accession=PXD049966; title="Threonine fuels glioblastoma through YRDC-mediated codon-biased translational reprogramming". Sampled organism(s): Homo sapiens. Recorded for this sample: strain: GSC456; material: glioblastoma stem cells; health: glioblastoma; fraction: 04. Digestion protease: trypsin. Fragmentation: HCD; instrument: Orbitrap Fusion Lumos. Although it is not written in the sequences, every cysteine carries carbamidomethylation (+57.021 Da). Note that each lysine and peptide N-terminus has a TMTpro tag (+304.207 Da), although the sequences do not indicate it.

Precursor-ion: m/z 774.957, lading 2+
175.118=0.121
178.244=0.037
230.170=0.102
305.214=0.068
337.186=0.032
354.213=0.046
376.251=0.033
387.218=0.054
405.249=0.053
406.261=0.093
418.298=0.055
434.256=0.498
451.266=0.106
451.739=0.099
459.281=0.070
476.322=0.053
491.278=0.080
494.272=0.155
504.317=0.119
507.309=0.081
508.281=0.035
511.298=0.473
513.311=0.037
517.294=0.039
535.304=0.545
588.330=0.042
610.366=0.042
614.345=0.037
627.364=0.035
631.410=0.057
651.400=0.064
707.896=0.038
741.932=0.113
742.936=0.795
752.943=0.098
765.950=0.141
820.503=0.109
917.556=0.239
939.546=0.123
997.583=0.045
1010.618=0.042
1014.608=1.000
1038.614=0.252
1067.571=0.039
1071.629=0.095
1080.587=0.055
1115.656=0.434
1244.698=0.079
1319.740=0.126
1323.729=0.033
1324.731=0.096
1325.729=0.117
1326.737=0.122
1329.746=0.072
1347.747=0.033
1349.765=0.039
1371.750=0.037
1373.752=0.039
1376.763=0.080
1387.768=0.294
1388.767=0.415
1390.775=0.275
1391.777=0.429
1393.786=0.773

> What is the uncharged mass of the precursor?
The m/z less the proton mass (1.00728), all multiplied by 2, is 1547.899 Da.

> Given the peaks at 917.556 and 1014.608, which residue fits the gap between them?
The gap comes to 97.052. The residue that fits is proline (P), residue mass 97.053.

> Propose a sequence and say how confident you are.
ETPPPLVPPAAR (very high)

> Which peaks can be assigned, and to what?
1014.608: y10, 535.304: b2, 434.256: b1, 511.298: y5, 1115.656: y11, 1038.614: b7, 917.556: y9, 494.272: y5-NH3, 765.950: p-H2O 2+, 939.546: b6, 175.118: y1, 504.317: int. PPPLV, 820.503: y8, 406.261: a1, 507.309: a2, 459.281: y9 2+, 305.214: whole tag, 405.249: int. PPPL, 997.583: y10-NH3, 610.366: y6, 1010.618: a7, 517.294: b2-H2O, 614.345: b3-H2O, 337.186: int. PPAA